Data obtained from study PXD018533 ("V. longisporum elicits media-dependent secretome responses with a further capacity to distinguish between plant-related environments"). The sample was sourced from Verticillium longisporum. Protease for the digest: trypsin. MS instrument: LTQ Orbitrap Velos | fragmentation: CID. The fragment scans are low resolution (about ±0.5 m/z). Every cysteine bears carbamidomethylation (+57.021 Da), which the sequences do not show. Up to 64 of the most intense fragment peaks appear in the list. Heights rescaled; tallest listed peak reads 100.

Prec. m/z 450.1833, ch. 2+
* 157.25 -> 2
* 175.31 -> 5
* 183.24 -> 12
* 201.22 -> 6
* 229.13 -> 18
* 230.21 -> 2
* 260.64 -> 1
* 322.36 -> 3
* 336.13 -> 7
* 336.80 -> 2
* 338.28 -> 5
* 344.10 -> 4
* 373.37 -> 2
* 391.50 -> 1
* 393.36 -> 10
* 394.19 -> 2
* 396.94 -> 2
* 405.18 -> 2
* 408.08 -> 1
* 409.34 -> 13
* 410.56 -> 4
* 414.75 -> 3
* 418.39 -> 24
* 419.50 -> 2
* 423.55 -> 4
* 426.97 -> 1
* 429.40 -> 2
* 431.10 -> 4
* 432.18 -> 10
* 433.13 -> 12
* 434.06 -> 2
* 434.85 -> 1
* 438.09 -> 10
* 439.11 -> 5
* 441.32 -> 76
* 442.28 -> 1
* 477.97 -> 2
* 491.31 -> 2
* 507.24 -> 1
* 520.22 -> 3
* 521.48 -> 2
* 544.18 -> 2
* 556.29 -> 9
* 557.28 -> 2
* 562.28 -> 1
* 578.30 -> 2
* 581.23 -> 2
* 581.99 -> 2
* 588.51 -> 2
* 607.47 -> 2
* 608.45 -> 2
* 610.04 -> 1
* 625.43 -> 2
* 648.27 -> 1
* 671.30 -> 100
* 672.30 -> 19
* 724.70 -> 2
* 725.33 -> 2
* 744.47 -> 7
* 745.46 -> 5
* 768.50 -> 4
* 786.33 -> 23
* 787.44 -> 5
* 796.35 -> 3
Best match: LDDM(diox)AM(ox)R (0.90)
Formula: C33H58N10O15S2
Monoisotopic mass: 898.3525 Da
Mass error: -0.5 ppm
Share of listed intensity explained: 61%
Backbone bonds with an ion: 5 of 6
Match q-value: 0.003
Precursor neutral mass: 898.352 Da
Residues the ladder does not order: A5-M6
Marked peaks: y1 = 175.31, y3 = 393.36, y4 = 556.29, y5 = 671.30, y5^2 = 336.13, y6 = 786.33, b2 = 229.13, b3 = 344.10, b6 = 725.33, a2 = 201.22, prec-18^2 = 441.32, y3+i = 394.19, y4+i = 557.28, y5+i = 672.30, y6+i = 787.44